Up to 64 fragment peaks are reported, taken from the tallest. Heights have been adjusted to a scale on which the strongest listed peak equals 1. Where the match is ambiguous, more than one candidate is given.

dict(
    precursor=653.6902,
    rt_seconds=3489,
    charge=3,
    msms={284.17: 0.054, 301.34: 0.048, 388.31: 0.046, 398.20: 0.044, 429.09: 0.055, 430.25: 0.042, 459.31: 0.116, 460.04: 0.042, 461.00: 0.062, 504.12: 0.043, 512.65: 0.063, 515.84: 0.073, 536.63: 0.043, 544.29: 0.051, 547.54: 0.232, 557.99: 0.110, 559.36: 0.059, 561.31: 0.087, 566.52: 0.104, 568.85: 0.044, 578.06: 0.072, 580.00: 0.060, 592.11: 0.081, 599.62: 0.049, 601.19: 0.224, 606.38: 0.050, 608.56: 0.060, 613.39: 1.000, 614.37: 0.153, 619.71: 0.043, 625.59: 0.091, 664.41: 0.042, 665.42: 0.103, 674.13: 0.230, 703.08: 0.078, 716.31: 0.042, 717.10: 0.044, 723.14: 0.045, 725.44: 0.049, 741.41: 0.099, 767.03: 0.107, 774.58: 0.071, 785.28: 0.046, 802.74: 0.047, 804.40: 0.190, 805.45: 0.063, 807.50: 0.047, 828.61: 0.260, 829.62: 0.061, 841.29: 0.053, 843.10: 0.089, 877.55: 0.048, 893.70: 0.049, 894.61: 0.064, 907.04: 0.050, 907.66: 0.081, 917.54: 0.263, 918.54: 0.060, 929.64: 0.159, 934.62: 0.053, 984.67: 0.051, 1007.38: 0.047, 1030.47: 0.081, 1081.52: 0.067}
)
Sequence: GKDPSFTALLTSQPQIQK
Confidence in the match: 0.99
Elemental formula: C87H143N23O28 | Calculated mass: 1958.0473 Da | Mass error: +0.8 ppm | Intensity explained: 54% | Measured neutral mass: 1958.049 Da | Order not shown by the fragments: G1-D3, S5-F6, T7-A8, P14-Q15
Peak annotations: 284.17 = b3-NH3, 301.34 = b3, 388.31 = y3, 398.20 = b4, 459.31 = b9^2, 515.84 = b10^2, 566.52 = b11^2, 613.39 = y5, 614.37 = y5+i, 664.41 = y12^2, 674.13 = b13^2, 716.31 = b7-NH3, 741.41 = y6, 804.40 = b8, 805.45 = b8+i, 828.61 = y7, 829.62 = y7+i, 843.10 = b16^2, 907.04 = b17^2, 917.54 = b9, 918.54 = b9+i, 929.64 = y8, 1030.47 = b10

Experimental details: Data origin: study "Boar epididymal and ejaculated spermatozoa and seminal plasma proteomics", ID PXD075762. The material is from Sus scrofa domesticus. SDS protein extraction, SDS-PAGE (4-20%) cut into 20 bands, in-gel digestion, C18 zip-tip cleanup; nanoLC (PepMap C18 50 cm, 90 min gradient) on LTQ Orbitrap Velos, positive DDA top-20 CID. Sample conditions: strain: Pietrain; material: epididymal spermatozoa; health: mature fertile; fraction: gel band 14; extract: SDS extraction, SDS-PAGE in-gel tryptic digest. Protease for the digest: trypsin. Spectra were acquired by CID fragmentation; the instrument was LTQ Orbitrap Velos. Low-resolution MS/MS; allow 0.5 m/z on fragment masses.